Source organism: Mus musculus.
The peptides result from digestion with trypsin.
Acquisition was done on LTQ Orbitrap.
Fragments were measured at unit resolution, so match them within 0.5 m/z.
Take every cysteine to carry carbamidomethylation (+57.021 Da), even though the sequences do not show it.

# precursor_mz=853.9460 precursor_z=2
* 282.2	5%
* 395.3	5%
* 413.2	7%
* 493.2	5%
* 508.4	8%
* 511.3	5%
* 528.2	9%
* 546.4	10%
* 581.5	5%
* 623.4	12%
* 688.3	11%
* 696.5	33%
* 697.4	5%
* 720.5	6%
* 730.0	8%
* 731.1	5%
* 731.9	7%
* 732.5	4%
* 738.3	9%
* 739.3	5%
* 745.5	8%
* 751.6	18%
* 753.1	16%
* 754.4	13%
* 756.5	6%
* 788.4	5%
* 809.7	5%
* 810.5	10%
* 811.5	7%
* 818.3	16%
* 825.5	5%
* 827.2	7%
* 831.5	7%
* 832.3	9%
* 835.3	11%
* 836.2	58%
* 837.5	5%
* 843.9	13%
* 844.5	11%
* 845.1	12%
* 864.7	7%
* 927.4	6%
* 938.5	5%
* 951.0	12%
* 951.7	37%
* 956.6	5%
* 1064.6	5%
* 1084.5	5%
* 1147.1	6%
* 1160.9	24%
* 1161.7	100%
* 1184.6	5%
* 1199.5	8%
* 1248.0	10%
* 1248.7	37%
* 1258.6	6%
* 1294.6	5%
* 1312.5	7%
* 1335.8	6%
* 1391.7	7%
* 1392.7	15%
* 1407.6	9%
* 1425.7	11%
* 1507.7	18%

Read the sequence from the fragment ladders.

The precursor is at m/z 853.9460, its charge is 2+, and its neutral mass is 1705.877 Da.

y ions, from the C-terminus, starting at water plus a proton (19.018):
y? 282.2: +263.2 = a gap (residues unknown)
y? 395.3: +113.1 = L/I
y? 508.4: +113.1 = L/I
y? 623.4: +115.0 = D
y? 751.6: +128.2 = K/Q
y? 864.7: +113.1 = L/I
y? 951.7: +87.0 = S
y? 1064.6: +112.9 = L/I
y? 1161.7: +97.1 = P
y? 1248.7: +87.0 = S
y? 1335.8: +87.1 = S
y? 1392.7: +56.9 = G
y? 1507.7: +115.0 = D
MH+ - last y ion: 199.2 = a mass that would fit A + K/Q

b ions in order from the N-terminus, measured from a proton (1.007):
b? 546.4: +545.4 = a gap (residues unknown)
b? 756.5: +210.1 = a mass that would fit L/I + P
b? 956.6: +200.1 = a mass that would fit A + E, or L/I + S, or T + V
b? 1084.5: +127.9 = K/Q
b? 1199.5: +115.0 = D
b? 1312.5: +113.0 = L/I
b? 1425.7: +113.2 = L/I
Between the last b ion and the whole peptide (MH+ - H2O): 263.2 = a gap (residues unknown)

Putting the steps together: (199.2 Da)DGSSPLSL(K/Q)DLL(263.2 Da). This is not a full sequence. I and L are not distinguished.

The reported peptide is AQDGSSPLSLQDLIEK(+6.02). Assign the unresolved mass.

- AQ: calculated 199.096, observed 199.2
- EK(+6.02): calculated 263.158, observed 263.2
Total: 1705.883 Da calculated, 1705.877 Da from the precursor.

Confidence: 99%
What each peak is:
y10+	1161.7
y8+	951.7
y11+	1248.7
y6+	751.6
y14+	1507.7
y15++	818.3
y13+	1392.7
y14++	754.4
y5+	623.4
prec-H2O++	845.1
b14+	1425.7
b6+	546.4
b14-H2O+	1407.6
b8-H2O+	738.3
b6-H2O+	528.2
b12+	1199.5
y4+	508.4
y7+	864.7
b13+	1312.5
y12+	1335.8
b8+	756.5
b11+	1084.5
b13-H2O+	1294.6
b10-H2O+	938.5
y2+	282.2
y9+	1064.6
b9-H2O+	825.5
y10++	581.5
y3+	395.3
b10+	956.6